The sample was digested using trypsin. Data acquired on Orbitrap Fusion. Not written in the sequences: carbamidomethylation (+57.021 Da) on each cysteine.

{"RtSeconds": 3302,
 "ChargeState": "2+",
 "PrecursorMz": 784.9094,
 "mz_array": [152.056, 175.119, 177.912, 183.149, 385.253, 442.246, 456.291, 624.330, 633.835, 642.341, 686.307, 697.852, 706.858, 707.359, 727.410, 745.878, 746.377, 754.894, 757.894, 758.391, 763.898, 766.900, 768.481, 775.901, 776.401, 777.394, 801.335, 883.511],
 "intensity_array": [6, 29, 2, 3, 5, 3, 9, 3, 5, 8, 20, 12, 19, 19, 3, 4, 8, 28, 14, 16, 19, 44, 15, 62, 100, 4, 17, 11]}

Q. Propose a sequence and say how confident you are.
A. AVDREDDRLNPLR
Certainty: 99%

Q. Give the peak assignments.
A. [(175.119, "y_1"), (385.253, "y_3"), (768.481, "y_6"), (883.511, "y_7"), (642.341, "y_10++"), (686.307, "b_6"), (801.335, "b_7"), (697.852, "b_12++"), (633.835, "y_10-NH3++"), (775.901, "precursor-H2O++"), (776.401, "precursor-NH3++")]

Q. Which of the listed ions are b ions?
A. b6, b7 and b12.

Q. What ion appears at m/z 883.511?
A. m/z 883.511 is due to y_7, that is, the last 7 residues (DRLNPLR), charge 1+.

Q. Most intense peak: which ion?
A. Ion: precursor-NH3++. m/z: 776.401. Corresponds to the whole peptide after loss of ammonia.